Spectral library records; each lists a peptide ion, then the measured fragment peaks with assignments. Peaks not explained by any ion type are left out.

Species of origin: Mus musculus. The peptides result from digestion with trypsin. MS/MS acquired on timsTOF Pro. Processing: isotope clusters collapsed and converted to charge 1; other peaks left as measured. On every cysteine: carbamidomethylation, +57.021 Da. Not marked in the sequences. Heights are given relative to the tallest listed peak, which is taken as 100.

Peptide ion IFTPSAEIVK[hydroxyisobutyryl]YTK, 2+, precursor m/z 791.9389
233.17	2% "a_2"
261.16	5% "b_2"
362.21	9% "b_3"
411.22	4% "y_3"
625.35	4% "y_4"
724.42	5% "y_5"
966.54	2% "y_7"
1037.59	1% "y_8"
1124.62	7% "y_9"
1172.65	2% "b_10"
1221.67	100% "y_10"
1304.70	11% "y_11-H2O"
1322.72	53% "y_11"
Conf.: 90%

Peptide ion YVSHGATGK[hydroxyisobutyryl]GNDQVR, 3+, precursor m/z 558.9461
402.25	1% "y_3"
517.27	6% "y_4"
615.29	3% "b_6"
631.31	7% "y_5"
671.31	2% "y_6-NH3"
688.34	31% "y_6"
716.34	5% "b_7"
773.36	5% "b_8"
902.47	3% "y_7"
941.48	1% "y_8-H2O"
959.49	6% "y_8"
969.48	4% "b_9-H2O"
987.49	12% "b_9"
1044.51	5% "b_10"
1140.53	1% "b_11-H2O"
1158.55	2% "b_11"
1188.59	1% "y_11"
1394.68	3% "y_13-H2O"
1401.65	2% "b_13"
1412.69	6% "y_13"
1500.73	2% "b_14"
1511.76	1% "y_14"
1674.82	100% "precursor"
Conf.: 90%

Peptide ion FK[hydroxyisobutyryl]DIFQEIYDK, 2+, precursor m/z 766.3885
262.14	1% "y_2"
334.21	3% "a_2"
362.21	8% "b_2"
425.20	3% "y_3"
477.23	8% "b_3"
538.29	4% "y_4"
562.32	4% "a_4"
590.32	6% "b_4"
667.33	4% "y_5"
692.85	3% "y_10(2+)"
795.39	6% "y_6"
865.44	1% "b_6"
942.45	15% "y_7"
994.48	2% "b_7"
1055.53	6% "y_8"
1107.57	2% "b_8"
1170.57	27% "y_9"
1531.77	100% "precursor"
Conf.: 90%